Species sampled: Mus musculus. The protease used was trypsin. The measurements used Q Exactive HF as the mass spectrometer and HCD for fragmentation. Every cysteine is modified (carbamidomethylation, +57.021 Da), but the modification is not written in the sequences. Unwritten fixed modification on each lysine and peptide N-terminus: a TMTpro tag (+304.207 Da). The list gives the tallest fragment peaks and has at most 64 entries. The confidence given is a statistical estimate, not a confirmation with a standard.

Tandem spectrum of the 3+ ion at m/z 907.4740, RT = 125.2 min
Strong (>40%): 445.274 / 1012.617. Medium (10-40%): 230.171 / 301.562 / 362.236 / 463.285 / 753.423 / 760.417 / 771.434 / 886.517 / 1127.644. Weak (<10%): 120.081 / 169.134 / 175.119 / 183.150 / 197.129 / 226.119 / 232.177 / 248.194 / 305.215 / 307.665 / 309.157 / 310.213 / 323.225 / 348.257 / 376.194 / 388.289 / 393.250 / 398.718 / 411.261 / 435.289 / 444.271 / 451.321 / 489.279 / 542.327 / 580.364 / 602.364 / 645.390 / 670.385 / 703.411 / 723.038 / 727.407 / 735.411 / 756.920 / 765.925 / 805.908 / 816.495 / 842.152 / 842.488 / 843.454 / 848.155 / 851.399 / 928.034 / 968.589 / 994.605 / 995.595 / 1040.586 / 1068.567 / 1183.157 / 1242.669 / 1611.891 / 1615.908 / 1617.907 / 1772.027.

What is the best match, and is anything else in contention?
GT[+79.9663]PQT[+79.9663]PKDDPVLTLLSNR
Probability correct: 99%

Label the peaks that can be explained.
169.134: internal PV-CO; 175.119: y1; 197.129: internal PV; 226.119: internal PQ; 305.215: cleaved tag; 310.213: internal PVL; 362.236: b1; 376.194: y3; 411.261: internal PVLT; 445.274: b2-H3PO4; 489.279: y4; 542.327: b3-H3PO4; 602.364: y5; 645.390: internal PKD; 670.385: b4-H3PO4; 703.411: y6; 760.417: internal PKDD; 805.908: b9-H3PO4++; 816.495: y7; 851.399: b5-H3PO4; 886.517: y13++; 928.034: y14-H3PO4++; 994.605: y9-H2O; 995.595: y9-NH3; 1012.617: y9; 1040.586: y16-H3PO4++; 1127.644: y10; 1242.669: y11; 1772.027: y13

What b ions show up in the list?
b1.

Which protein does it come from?
Metal transporter CNNM1 (Cnnm1, Q0GA42), residues 820 to 837.